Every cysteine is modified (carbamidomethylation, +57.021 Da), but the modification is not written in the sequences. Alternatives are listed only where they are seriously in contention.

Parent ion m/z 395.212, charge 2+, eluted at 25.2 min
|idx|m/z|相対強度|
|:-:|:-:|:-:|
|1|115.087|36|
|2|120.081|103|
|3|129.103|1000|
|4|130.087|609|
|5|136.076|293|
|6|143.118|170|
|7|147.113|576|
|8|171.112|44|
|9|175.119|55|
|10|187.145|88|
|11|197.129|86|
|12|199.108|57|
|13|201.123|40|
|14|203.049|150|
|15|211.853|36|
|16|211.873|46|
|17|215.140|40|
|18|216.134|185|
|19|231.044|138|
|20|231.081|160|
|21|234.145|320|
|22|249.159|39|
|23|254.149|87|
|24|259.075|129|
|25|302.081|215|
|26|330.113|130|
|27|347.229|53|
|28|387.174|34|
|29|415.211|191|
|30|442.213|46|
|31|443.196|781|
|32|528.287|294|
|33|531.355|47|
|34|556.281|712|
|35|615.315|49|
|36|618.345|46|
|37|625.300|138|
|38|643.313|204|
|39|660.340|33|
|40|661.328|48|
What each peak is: 129.10 = y1-H2O, 130.09 = y1-NH3, 147.11 = y1, 201.12 = internal LS, 216.13 = y2-H2O, 231.08 = a2, 234.15 = y2, 259.08 = b2, 330.11 = b3, 347.23 = y3, 443.20 = b4, 528.29 = a5, 531.36 = y5, 556.28 = b5, 615.32 = a6, 625.30 = b6-H2O, 643.31 = b6
Candidates:
1. M(ox)E(-h2o)AILSK [very likely]
Modified residues: oxidation on M1 and dehydration on E2; Elemental formula: C34H60N8O11S; Monoisotopic mass: 788.4102 Da; Explained intensity: 72%; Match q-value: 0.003; Protein match: (R)-2-hydroxyisocaproyl-CoA dehydratase beta subunit (hadC, Q5U923); Location: 1-7; Species: Clostridioides difficile; Precursor neutral mass: 788.409 Da

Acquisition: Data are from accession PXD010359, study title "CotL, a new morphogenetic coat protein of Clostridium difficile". The sample under study is from Clostridioides difficile 630. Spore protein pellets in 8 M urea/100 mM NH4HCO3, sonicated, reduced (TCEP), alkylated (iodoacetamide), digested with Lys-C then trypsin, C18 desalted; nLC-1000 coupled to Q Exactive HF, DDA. Sample conditions: strain: 630; material: spores; extract: total spore proteins, urea 8 M. Enzyme: trypsin. Spectra were recorded on Q Exactive HF using HCD fragmentation.